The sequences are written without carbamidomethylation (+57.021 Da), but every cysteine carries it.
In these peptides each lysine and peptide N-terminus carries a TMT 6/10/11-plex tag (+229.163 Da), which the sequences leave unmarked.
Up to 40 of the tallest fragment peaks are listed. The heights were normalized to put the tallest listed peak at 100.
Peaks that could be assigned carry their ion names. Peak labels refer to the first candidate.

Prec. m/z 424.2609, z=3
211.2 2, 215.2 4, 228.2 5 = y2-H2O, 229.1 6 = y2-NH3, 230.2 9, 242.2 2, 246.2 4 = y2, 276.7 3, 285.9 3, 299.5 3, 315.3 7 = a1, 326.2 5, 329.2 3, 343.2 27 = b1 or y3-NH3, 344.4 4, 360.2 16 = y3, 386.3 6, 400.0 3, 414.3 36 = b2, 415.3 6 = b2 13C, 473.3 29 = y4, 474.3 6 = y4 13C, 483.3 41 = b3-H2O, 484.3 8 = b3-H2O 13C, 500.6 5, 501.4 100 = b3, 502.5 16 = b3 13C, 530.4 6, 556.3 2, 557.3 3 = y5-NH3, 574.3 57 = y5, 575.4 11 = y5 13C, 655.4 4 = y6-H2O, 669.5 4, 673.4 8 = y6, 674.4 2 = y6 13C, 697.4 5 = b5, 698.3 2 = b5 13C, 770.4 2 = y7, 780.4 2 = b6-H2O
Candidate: LASPVTLNAR - firm
PTMs: only the fixed ones; Molecular formula: C53[13C]4H100N15[15N]O16; Monoisotopic mass: 1269.7608 Da; Explained intensity: 86%; Bonds covered: 7 of 9; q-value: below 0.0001; Residues whose order the peaks leave open: L1-A2, A9-R10

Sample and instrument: The origin of the sample is Mus musculus. Mice were treated with chemotherapy (doxorubicin, cyclophosphamide and paclitaxel) to relate intestinal inflammation, gut microbiome changes and cognitive changes. Proteins were quantified in one TMT multiplex combining treated and control samples, split into basic-pH super-fractions. The digest was prepared with trypsin. The instrument was Orbitrap Eclipse. Fragment masses are of low resolution, good to about 0.5 m/z.